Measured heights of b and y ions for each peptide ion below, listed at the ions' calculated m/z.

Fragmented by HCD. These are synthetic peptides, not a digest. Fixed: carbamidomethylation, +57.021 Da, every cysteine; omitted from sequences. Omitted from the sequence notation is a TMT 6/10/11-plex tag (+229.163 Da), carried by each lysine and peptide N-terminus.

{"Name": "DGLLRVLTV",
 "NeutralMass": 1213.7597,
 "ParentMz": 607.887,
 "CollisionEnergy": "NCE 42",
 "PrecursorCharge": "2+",
 "productMz": [118.086, 219.134, 345.197, 392.748, 402.219, 442.282, 498.824, 515.303, 549.348, 587.388, 628.387, 700.472, 784.488, 813.556, 870.577],
 "rel_int": [600, 3401, 3601, 7402, 1500, 1400, 1600, 9999, 1400, 500, 3200, 600, 100, 400, 6401],
 "annotation": ["y1+", "y2+", "b1+", "b5++", "b2+", "b6++", "b7++", "b3+", "b8++", "y5+", "b4+", "y6+", "b5+", "y7+", "y8+"]}

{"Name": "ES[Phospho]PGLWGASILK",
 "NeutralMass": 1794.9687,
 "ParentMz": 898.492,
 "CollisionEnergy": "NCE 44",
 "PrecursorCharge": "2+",
 "productMz": [359.213, 376.276, 489.360, 526.211, 602.444, 680.285, 689.476, 760.513, 793.369, 817.534, 1003.614, 1270.772],
 "rel_int": [8500, 9999, 6801, 900, 1899, 600, 2400, 1100, 300, 3300, 1400, 600],
 "annotation": ["b1+", "y1+", "y2+", "b2+", "y3+", "b4+", "y4+", "y5+", "b5+", "y6+", "y7+", "y10+"]}

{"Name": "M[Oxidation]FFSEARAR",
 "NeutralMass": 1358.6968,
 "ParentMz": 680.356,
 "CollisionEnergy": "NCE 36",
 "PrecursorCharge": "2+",
 "productMz": [175.119, 246.156, 377.206, 402.257, 473.294, 492.257, 524.274, 557.781, 593.300, 671.342, 689.369, 758.374, 836.437, 887.417, 983.506],
 "rel_int": [9999, 4399, 3401, 800, 7001, 1000, 1300, 1800, 1100, 6298, 3300, 800, 2400, 2700, 7699],
 "annotation": ["y1+", "y2+", "b1+", "y3+", "y4+", "y8++", "b2+", "b7++", "b8++", "b3+", "y6+", "b4+", "y7+", "b5+", "y8+"]}

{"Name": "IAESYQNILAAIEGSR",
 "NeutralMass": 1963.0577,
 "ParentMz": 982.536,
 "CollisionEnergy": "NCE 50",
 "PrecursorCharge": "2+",
 "productMz": [175.119, 262.151, 319.172, 343.254, 414.291, 448.215, 522.296, 543.334, 561.299, 630.366, 632.336, 703.373, 793.429, 816.457, 921.488, 929.541, 1035.531, 1043.584, 1148.615],
 "rel_int": [5297, 600, 3798, 9999, 5200, 700, 200, 6899, 400, 7900, 500, 600, 2400, 300, 2099, 100, 1600, 100, 100],
 "annotation": ["y1+", "y2+", "y3+", "b1+", "b2+", "y4+", "y10++", "b3+", "y5+", "b4+", "y6+", "y7+", "b5+", "y8+", "b6+", "y9+", "b7+", "y10+", "b8+"]}